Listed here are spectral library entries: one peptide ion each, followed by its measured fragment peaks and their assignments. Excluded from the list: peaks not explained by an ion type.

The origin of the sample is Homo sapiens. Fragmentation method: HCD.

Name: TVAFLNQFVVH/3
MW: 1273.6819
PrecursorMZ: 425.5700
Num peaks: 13
110.071 23 imm. H
120.081 51 imm. F
156.077 92 y1
173.129 100 a2
191.118 33 int. AF-28
201.123 43 b2
219.113 25 int. AF
237.136 7 y2-18
255.145 48 y2
272.161 33 b3
354.214 20 y3
401.214 8 b4-18
501.282 25 y4
Assignment confidence: confident, 99%

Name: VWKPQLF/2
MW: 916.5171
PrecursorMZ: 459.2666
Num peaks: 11
120.081 9 imm. F
166.087 26 y1
226.119 10 int. PQ
258.160 21 a2
279.171 6 y2
286.156 27 b2
354.216 11 int. KPQ
504.282 28 y4
632.379 100 y5
752.449 12 b6
818.458 68 y6
Assignment confidence: confident, 98%

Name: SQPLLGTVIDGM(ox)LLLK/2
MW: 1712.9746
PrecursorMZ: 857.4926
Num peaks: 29
129.103 35 y1-18
130.087 22 y1-17
147.113 43 y1
173.129 12 int. TV-28
183.150 75 int. PL-28
199.072 15 b2-17
201.124 13 int. TV
211.144 100 int. PL
216.098 77 b2
260.197 15 y2
313.151 20 b3
324.229 44 int. PLL
426.235 31 b4
539.321 12 b5
690.427 21 y6
717.951 14 y14-64^2+
740.942 28 y14-18^2+
741.456 23 y7-64
749.950 49 y14^2+
750.452 59 y14^2+ iso1
805.444 19 y7
854.535 12 y8-64
918.534 40 y8
1017.611 19 y9
1111.673 25 y11-64
1118.659 17 y10
1175.675 77 y11
1288.759 38 y12
1498.897 22 y14
Assignment confidence: confident, 99%

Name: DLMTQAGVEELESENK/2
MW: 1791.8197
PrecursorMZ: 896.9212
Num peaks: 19
129.102 41 y1-18
201.124 54 a2
229.119 83 b2
230.115 10 int. TQ
261.156 14 y2
360.158 29 b3
443.196 31 b4-18
461.207 12 b4
477.232 50 y4
660.299 14 b6
848.400 13 y7
977.451 61 y8
1076.515 13 y9
1133.539 100 y10
1186.568 11 y11-18
1204.561 83 y11
1315.611 15 y12-17
1332.637 15 y12
1433.665 24 y13
Assignment confidence: confident, 99%

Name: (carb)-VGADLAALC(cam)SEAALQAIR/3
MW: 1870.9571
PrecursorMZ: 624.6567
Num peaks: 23
185.128 21 int. LA
200.103 71 b2
244.092 21 int. GAD
256.165 17 int. LAA
271.140 17 b3
274.121 15 int. LC(cam)
288.202 28 y2
300.155 27 int. ADL
359.240 41 y3
371.191 17 int. ADLA
386.166 59 b4
487.298 61 y4
499.250 53 b5
570.285 33 b6
600.382 65 y5
641.320 21 b7
671.416 100 y6
742.456 96 y7
871.501 37 y8
958.528 89 y9
1118.558 73 y10
1231.648 37 y11
1302.677 25 y12
Assignment confidence: confident, 99%